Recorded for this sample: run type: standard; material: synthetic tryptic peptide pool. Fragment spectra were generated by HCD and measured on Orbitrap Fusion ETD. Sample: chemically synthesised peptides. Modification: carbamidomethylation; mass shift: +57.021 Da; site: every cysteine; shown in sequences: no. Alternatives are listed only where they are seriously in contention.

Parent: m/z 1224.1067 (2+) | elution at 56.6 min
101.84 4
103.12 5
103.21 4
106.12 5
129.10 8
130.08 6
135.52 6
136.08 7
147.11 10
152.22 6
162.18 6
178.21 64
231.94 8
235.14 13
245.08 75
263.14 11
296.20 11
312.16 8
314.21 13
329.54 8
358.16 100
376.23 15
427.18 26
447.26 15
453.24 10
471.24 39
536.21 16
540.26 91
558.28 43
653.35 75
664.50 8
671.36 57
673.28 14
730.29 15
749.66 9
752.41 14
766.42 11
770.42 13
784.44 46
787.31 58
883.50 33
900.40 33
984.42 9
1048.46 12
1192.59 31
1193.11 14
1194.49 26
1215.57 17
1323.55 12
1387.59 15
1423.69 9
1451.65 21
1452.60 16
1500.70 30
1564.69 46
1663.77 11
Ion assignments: 147.11 -> y1 +K, 536.21 -> y4 +CND, 673.28 -> y5 +H, 730.29 -> y6 +G, 787.31 -> y7 +G, 900.40 -> y8 +I, 1194.49 -> y10 +FM[+15.9949], 1564.69 -> y13 +LEQ, 1663.77 -> y14 +V, 245.08 -> b2 +DE, 358.16 -> b3 +I, 471.24 -> b4 +I, 558.28 -> b5 +S, 671.36 -> b6 +L, 784.44 -> b7 +L, 883.50 -> b8 +V, 129.10 -> y1-H2O, 130.08 -> y1-NH3, 1387.59 -> y12-CH4SO, 1500.70 -> y13-CH4SO, 453.24 -> b4-H2O, 540.26 -> b5-H2O, 653.35 -> b6-H2O, 766.42 -> b7-H2O, 1215.57 -> precursor-NH3++, 296.20 -> IIS-H2O internal, 314.21 -> IIS internal
First choice: DEIISLLVLEQFM[+15.9949]IGGHCNDK [99%]
Precursor error: +4.7 ppm
Cleavages seen: 14 of 20
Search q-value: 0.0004
Stretches of unproven order: D1-E2, L9-Q11, F12-M13, C18-D20